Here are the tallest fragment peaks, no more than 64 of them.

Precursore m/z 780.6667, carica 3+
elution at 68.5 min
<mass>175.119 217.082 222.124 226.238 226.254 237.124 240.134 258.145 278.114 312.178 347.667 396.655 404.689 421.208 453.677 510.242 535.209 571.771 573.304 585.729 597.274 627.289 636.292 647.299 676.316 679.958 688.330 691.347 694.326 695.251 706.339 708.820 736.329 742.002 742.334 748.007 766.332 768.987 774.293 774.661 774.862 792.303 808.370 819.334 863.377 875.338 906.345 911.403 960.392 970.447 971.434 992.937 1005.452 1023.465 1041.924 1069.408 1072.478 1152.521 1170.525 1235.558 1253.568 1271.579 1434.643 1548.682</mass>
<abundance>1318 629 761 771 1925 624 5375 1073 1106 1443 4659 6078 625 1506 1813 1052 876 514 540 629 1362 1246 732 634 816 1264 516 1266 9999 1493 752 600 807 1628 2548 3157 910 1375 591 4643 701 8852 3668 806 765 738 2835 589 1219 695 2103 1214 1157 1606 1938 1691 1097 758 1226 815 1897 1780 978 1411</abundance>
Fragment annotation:
175.119  y1
217.082  internal DT
240.134  b2-H2O
258.145  b2
278.114  internal YN
312.178  y2
347.667  y6-H3PO4(2+)
396.655  y6(2+)
404.689  y7-H3PO4(2+)
421.208  b3
453.677  y7(2+)
510.242  y4-H3PO4
535.209  y8(2+)
573.304  b5-H2O
585.729  y9(2+)
597.274  y5-H3PO4
627.289  b11-H2O(2+)
636.292  b11(2+)
688.330  b6-H2O
694.326  y6-H3PO4
695.251  y5
706.339  b6
708.820  b12-H2O(2+)
748.007  precursor-H3PO4(3+)
766.332  b13-NH3(2+)
774.293  y6-H2O
774.661  precursor-H2O(3+)
792.303  y6
808.370  y7-H3PO4
875.338  y14(2+)
906.345  y7
911.403  y16-H3PO4(2+)
960.392  y16(2+)
971.434  y8-H3PO4
992.937  y17-H3PO4(2+)
1005.452  b9-H2O
1023.465  b9
1041.924  y17(2+)
1069.408  y8
1072.478  y9-H3PO4
1152.521  b10-H2O
1170.525  b10
1253.568  b11-H2O
1271.579  b11
1434.643  b12
1548.682  b13
Sequence: EKYGLDTSEFTYNPSES[Phospho]HR - 90%; EKYGLDTSEFTYNPS[Phospho]ESHR - 5%
PTMs: phosphorylation on S17
Calculated monoisotopic mass: 2338.9743 Da
Bonds covered: 12 of 18
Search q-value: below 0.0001
Observed mass: 2338.978 Da

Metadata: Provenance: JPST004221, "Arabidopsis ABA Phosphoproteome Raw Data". Sample from Arabidopsis thaliana. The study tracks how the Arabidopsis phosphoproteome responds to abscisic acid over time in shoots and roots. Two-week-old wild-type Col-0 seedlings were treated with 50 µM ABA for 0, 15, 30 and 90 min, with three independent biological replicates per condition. Experimental condition: strain: Col-0; genotype: wild type; material: root; treatment: abscisic acid (ABA); dose: 50 µM; time: 0 min; extract: phosphopeptide enrichment (HAMMOC). Proteins were proteolysed with trypsin. The instrument in this experiment was Q Exactive; ions were fragmented by HCD.